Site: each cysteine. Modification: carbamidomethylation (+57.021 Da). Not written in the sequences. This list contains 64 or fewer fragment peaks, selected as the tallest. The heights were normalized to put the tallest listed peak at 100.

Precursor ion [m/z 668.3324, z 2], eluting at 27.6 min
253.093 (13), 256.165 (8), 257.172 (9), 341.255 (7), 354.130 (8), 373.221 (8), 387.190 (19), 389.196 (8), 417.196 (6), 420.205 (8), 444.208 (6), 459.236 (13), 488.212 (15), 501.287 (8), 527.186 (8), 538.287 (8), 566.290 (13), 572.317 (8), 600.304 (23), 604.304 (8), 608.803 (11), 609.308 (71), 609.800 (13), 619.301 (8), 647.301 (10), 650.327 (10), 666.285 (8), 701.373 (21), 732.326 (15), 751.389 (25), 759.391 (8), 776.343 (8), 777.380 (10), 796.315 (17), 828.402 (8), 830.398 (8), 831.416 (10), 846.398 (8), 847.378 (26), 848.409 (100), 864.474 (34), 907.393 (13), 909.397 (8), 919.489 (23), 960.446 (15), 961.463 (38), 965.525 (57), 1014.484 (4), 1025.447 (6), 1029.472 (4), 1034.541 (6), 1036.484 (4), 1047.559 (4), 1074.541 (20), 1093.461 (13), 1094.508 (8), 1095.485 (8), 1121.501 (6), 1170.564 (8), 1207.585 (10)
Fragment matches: y3 373.221, b5 488.212, y4 501.287, y10++ 566.290, y6 701.373, y7-NH3 831.416, y8 919.489, y9 1034.541, y11-H2O 1170.564
Best hit: FGPDAFTVQPTR (prob. 90%)
Formula: C61H90N16O18
Calculated monoisotopic mass: 1334.6619 Da
Precursor error: -8.7 ppm
Explained intensity: 13%
Bond coverage: 7 of 11
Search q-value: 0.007

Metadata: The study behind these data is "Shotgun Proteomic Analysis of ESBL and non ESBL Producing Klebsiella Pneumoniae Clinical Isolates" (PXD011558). The material is from Klebsiella pneumoniae subsp. pneumoniae KP5-1. Enzyme used for proteolysis: trypsin. These spectra were measured on TripleTOF 5600.